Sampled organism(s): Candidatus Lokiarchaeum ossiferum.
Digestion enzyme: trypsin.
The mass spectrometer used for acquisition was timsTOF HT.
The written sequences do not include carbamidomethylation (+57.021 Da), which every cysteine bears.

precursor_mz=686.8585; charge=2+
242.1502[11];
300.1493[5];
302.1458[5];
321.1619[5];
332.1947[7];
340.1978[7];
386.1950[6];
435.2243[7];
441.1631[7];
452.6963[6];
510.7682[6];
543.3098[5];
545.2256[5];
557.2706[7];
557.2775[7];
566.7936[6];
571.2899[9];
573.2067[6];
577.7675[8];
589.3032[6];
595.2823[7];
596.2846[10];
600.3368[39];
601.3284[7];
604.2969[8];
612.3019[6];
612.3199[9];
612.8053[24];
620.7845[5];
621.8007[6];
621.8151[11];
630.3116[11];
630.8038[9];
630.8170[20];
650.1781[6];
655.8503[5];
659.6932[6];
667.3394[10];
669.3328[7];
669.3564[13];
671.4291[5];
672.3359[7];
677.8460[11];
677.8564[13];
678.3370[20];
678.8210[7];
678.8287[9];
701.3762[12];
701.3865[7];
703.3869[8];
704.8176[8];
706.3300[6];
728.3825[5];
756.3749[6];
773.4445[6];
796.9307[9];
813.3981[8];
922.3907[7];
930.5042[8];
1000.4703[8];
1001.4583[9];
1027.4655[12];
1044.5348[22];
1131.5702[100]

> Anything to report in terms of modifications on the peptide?
Modifications to report: none.

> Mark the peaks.
543.3098 is y5, 600.3368 is y6 +G, 701.3865 is y7 +T, 930.5042 is y9 +QT, 1044.5348 is y11 +GG, 1131.5702 is y12 +S, 630.3116 is y13^2 +Q, 242.1502 is b2 +LQ, 571.2899 is b6, 672.3359 is b7 +T, 557.2775 is y12-18^2, 621.8007 is y13-17^2, 612.3019 is b13-18^2, 612.8053 is b13-17^2, 677.8564 is p-18^2, 678.3370 is p-17^2, 340.1978 is internal GPKG

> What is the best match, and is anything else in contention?
LQSGGQTTGPKGEI [99%]

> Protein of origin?
Uncharacterized protein (NEF87_004594, A0ABY6HXQ7), residues 196 to 209.

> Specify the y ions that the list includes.
y5, y6, y7, y9, y11, y12 and y13.

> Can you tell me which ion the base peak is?
Peak at m/z 1131.5702, assigned y12: the last 12 residues (SGGQTTGPKGEI), charge 1+.

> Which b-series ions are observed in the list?
b2, b6 and b7.